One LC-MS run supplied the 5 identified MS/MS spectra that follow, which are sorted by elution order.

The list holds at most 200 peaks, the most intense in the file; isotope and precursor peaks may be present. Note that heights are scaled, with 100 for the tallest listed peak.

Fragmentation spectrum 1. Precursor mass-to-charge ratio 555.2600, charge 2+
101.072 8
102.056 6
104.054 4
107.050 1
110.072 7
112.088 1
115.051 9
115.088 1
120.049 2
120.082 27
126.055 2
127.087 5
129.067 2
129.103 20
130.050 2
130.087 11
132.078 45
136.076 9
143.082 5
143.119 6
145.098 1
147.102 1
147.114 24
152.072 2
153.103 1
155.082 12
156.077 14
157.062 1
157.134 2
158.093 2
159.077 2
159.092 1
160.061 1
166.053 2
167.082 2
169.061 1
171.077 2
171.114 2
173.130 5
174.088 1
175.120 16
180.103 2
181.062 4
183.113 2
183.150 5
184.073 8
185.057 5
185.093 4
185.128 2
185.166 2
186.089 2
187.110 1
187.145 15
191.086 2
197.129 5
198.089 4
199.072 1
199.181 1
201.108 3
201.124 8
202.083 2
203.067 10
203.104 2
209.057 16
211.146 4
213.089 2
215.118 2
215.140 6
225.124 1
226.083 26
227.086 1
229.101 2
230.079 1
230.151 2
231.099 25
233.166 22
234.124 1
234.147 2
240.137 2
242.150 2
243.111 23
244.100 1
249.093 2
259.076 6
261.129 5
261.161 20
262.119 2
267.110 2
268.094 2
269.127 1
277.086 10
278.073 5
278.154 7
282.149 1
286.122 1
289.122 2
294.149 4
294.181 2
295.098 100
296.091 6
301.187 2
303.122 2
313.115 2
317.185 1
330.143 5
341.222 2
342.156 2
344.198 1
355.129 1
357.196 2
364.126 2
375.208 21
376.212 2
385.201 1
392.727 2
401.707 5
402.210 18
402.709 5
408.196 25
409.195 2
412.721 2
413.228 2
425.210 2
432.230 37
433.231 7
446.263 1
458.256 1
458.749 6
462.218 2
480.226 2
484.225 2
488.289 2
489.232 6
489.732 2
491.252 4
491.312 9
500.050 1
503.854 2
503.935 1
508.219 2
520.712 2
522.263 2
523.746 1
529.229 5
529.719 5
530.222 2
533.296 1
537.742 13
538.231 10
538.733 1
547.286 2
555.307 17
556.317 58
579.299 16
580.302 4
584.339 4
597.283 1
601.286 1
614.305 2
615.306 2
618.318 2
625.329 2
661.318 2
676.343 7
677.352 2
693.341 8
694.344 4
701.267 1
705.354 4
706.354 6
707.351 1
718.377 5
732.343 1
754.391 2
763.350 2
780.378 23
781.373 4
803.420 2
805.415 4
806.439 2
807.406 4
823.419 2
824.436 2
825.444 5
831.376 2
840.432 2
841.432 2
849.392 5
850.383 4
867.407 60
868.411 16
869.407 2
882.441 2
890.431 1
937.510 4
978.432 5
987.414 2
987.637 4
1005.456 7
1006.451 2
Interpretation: NQSSNFGPMK [99%]
Chemical formula: C46H72N14O16S | Theoretical neutral mass: 1108.4971 Da | Error: +7.5 ppm | Explained intensity: 31% | Cleavages seen: 8 of 9
Labelled peaks: immonium Q 101.072, immonium M 104.054, immonium F 120.082, y1-H2O 129.103, y1-NH3 130.087, y1 147.114, b2-NH3 226.083, b2-NH3 iso1 227.086, b2 243.111, y2-NH3 261.129, y2 278.154, int GPM 286.122, b3-NH3 313.115, b3 330.143, y3-H2O 357.196, y3 375.208, y3 iso1 376.212, y4 432.230, y4 iso1 433.231, y9-H2O^2+ 489.232, y9-H2O^2+ iso1 489.732, y5 579.299, y5 iso1 580.302, y6 693.341, y6 iso1 694.344, y7-NH3 763.350, y7 780.378, y8-H2O 849.392, y8-NH3 850.383, y8 867.407, y8 iso1 868.411, y8 iso2 869.407, y9-NH3 978.432

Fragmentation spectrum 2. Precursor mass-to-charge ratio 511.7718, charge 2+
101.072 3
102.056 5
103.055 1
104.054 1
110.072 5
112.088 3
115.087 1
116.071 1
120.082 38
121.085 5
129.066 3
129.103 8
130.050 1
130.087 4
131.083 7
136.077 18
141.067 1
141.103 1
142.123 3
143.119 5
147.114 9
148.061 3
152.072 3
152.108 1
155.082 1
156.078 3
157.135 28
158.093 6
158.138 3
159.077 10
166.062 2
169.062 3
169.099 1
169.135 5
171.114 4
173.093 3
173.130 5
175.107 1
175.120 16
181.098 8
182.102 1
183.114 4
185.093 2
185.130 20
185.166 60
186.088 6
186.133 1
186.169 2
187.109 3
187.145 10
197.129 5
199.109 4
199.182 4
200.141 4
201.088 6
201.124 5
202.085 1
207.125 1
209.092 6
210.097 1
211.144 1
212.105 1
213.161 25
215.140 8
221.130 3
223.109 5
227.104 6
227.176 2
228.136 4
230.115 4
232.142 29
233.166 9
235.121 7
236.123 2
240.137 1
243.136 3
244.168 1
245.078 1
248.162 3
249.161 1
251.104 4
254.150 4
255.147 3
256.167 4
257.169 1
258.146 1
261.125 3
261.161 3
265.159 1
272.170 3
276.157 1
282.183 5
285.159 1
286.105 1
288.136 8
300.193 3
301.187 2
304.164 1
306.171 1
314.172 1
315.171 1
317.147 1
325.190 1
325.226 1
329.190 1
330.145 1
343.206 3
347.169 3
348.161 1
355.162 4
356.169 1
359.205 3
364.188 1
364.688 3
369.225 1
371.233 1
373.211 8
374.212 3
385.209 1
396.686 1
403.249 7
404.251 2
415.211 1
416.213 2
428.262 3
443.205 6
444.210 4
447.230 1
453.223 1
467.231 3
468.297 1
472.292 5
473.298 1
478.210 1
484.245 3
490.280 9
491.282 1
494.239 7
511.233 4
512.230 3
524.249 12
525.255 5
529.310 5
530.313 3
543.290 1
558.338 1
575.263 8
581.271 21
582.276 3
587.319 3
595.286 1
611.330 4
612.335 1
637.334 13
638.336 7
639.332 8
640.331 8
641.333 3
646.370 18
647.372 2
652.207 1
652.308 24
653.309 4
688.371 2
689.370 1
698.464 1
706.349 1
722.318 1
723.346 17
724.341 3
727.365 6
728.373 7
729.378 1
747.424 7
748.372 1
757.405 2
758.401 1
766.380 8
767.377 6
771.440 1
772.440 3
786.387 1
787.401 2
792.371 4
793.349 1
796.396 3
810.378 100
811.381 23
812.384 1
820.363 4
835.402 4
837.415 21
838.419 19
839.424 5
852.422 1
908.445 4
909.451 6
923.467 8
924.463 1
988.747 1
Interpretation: VLSAASFDGR [99%]
Chemical formula: C44H71N13O15 | Theoretical neutral mass: 1021.5193 Da | Error: +9.6 ppm | Explained intensity: 41% | Cleavages seen: 9 of 9 | Species: Homo sapiens
Labelled peaks: immonium R-NH3 112.088, immonium F 120.082, immonium F iso1 121.085, int SA-CO 131.083, int SA-H2O 141.067, y1-NH3 158.093, int SA 159.077, int LS-CO 173.130, y1 175.120, int LS-H2O 183.114, a2 185.166, a2 iso1 186.169, int LS 201.124, int SAA-H2O 212.105, b2 213.161, int SAA 230.115, y2 232.142, b3-H2O 282.183, b3 300.193, int SAAS 317.147, y3-NH3 330.145, y3 347.169, b4 371.233, y8-H2O^2+ 396.686, y4 494.239, y5 581.271, y5 iso1 582.276, y6 652.308, y6 iso1 653.309, y7 723.346, y8-H2O 792.371, y8-NH3 793.349, y8 810.378, y8 iso1 811.381, y8 iso2 812.384, y9 923.467, y9 iso1 924.463

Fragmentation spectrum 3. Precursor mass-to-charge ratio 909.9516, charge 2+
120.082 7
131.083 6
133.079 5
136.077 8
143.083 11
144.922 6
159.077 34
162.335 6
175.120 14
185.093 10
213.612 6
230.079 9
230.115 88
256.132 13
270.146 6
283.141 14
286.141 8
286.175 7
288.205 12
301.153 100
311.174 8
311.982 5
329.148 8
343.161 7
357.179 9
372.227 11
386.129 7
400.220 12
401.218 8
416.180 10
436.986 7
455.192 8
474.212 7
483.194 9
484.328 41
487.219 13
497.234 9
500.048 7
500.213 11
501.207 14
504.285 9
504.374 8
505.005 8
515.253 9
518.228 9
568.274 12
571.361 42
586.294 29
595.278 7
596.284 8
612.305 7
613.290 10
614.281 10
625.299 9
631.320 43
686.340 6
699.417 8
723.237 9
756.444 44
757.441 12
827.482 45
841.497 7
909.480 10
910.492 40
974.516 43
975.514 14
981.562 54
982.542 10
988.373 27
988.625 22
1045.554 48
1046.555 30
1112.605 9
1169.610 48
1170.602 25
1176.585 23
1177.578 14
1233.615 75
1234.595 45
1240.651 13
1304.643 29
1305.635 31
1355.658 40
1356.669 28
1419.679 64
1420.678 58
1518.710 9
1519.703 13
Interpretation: SAAAVDAGMAM(+15.99)AGQSPVLR [99%]
Chemical formula: C74H127N23O26S2 | Theoretical neutral mass: 1817.8764 Da | Error: +6.7 ppm | Explained intensity: 62% | Cleavages seen: 16 of 18 | Species: Homo sapiens
Labelled peaks: a2 131.083, int AA 143.083, b2 159.077, y1 175.120, int SP 185.093, b3 230.115, b4-H2O 283.141, int AVD 286.141, y2 288.205, b4 301.153, int VDAG 343.161, int AAVD 357.179, a5 372.227, b5 400.220, y4 484.328, b6-H2O 497.234, b6 515.253, b7-H2O 568.274, y5 571.361, b7 586.294, b8-H2O 625.299, y6 699.417, y7 756.444, y7 iso1 757.441, y8 827.482, y9 974.516, y9 iso1 975.514, y10 1045.554, y10 iso1 1046.555, y12-CH4SO 1169.610, y11 1176.585, y11 iso1 1177.578, y12 1233.615, y13-CH4SO 1240.651, y13 1304.643, y13 iso1 1305.635, y14 1419.679, y14 iso1 1420.678

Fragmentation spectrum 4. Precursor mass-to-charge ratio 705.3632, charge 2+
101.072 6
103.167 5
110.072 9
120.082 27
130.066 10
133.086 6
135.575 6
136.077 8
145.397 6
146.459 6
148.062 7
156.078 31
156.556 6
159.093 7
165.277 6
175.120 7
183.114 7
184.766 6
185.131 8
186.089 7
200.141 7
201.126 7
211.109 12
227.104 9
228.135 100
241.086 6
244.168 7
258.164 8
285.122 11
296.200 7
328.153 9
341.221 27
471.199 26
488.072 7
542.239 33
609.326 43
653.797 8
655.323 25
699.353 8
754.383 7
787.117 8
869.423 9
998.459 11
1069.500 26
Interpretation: INLAEDVLAWEH [99%]
Chemical formula: C64H96N16O20 | Theoretical neutral mass: 1408.6987 Da | Error: +9.3 ppm | Explained intensity: 58% | Cleavages seen: 10 of 11 | Species: Homo sapiens
Labelled peaks: immonium H 110.072, y1 156.078, immonium W 159.093, int LA 185.131, a2 200.141, b2-NH3 211.109, b2 228.135, y2 285.122, b3 341.221, y3 471.199, y4 542.239, y5 655.323, y6 754.383, y7 869.423, y8 998.459, y9 1069.500

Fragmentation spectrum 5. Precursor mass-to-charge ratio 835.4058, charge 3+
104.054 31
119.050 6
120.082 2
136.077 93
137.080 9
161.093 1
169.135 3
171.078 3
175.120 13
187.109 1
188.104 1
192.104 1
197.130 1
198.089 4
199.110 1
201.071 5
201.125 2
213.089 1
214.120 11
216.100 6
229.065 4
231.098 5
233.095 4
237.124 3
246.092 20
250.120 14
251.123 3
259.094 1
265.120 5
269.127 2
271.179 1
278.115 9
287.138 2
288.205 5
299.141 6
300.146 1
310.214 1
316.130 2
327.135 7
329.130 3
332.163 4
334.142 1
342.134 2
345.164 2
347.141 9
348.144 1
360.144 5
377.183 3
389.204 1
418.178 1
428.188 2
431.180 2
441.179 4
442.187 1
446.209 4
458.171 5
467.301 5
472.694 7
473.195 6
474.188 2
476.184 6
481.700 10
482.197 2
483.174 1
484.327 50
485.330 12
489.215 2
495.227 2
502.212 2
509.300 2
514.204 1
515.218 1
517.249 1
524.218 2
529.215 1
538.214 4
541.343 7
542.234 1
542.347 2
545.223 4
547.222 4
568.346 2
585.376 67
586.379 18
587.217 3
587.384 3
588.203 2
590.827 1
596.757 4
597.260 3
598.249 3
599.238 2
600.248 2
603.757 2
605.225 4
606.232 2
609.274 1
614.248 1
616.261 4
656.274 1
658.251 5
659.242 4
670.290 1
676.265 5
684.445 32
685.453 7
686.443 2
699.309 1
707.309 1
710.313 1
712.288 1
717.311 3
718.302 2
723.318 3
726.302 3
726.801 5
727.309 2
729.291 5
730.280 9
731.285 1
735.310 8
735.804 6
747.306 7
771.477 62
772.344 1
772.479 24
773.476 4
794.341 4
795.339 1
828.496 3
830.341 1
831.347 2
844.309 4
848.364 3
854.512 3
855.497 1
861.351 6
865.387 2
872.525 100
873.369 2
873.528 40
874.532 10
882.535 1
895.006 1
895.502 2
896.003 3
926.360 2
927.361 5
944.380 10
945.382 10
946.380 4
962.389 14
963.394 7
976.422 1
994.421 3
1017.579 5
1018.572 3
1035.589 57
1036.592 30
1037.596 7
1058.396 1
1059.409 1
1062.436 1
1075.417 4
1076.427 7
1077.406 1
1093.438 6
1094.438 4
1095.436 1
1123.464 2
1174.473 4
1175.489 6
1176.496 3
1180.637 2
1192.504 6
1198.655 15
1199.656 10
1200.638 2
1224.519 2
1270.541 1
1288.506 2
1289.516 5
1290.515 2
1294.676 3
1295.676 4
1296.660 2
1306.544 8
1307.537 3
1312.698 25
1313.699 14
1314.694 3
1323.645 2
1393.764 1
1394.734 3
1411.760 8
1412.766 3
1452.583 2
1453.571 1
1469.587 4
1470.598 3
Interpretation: MNTEEAANTMVNYYTSVTPVLR [99%]
Chemical formula: C107H170N28O37S2 | Theoretical neutral mass: 2503.1723 Da | Error: +9.3 ppm | Explained intensity: 82% | Cleavages seen: 19 of 21 | Species: Homo sapiens
Labelled peaks: immonium M 104.054, immonium Y 136.077, immonium Y iso1 137.080, int PV-CO 169.135, y1 175.120, int SV 187.109, int NT-CO 188.104, int PV 197.130, int NT-H2O 198.089, int TP 199.110, int VT 201.125, int TE-H2O 213.089, int VN 214.120, int NT 216.100, b2-NH3 229.065, int TE 231.098, int TM 233.095, int YT-CO 237.124, b2 246.092, int NY-CO 250.120, int NY-CO iso1 251.123, int EE 259.094, int YT 265.120, int ANT-H2O 269.127, y2-NH3 271.179, int NY 278.115, int ANT 287.138, y2 288.205, int YY-CO 299.141, int YY-CO iso1 300.146, int PVL 310.214, int YY 327.135, b3-H2O 329.130, int TEE-H2O 342.134, int MVN 345.164, b3 347.141, b3 iso1 348.144, int TEE 360.144, int VNY 377.183, int TSVT 389.204, int ANTM 418.178, int TEEA 431.180, int NYY 441.179, int NTMV 446.209, b4-H2O 458.171, y4-NH3 467.301, int NTEE 474.188, b4 476.184, y4 484.327, y4 iso1 485.330, int YYTS 515.218, y5-NH3 568.346, y5 585.376, y5 iso1 586.379, b5-H2O 587.217, y5 iso2 587.384, b5-NH3 588.203, y10-H2O^2+ 590.827, b5 605.225, b5 iso1 606.232, b6-H2O 658.251, b6-NH3 659.242, b6 676.265, y6 684.445, y6 iso1 685.453, b7-H2O 729.291, b7-NH3 730.280, b7-NH3 iso1 731.285, b7 747.306, y7 771.477, y7 iso1 772.479, y7 iso2 773.476, y8-H2O 854.512, y8-NH3 855.497, b8 861.351, y8 872.525, y8 iso1 873.528, y8 iso2 874.532, b9-H2O 944.380, b9-H2O iso1 945.382, b9-H2O iso2 946.380, b9 962.389, b9 iso1 963.394, y9-H2O 1017.579, y9 1035.589, y9 iso1 1036.592, y9 iso2 1037.596, b10-H2O 1075.417, b10 1093.438, b10 iso1 1094.438, b10 iso2 1095.436, y10-H2O 1180.637, b11 1192.504, y10 1198.655, y10 iso1 1199.656, b12-NH3 1289.516, b12-NH3 iso1 1290.515, y11-H2O 1294.676, y11-NH3 1295.676, b12 1306.544, b12 iso1 1307.537, y11 1312.698, y11 iso1 1313.699, y11 iso2 1314.694, y12-H2O 1393.764, y12-NH3 1394.734, y12 1411.760, y12 iso1 1412.766, b13-NH3 1452.583

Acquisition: The sample comes from Homo sapiens. The sample: method: Q Exactive, LC-MS/MS. Precursor fragmentation: HCD.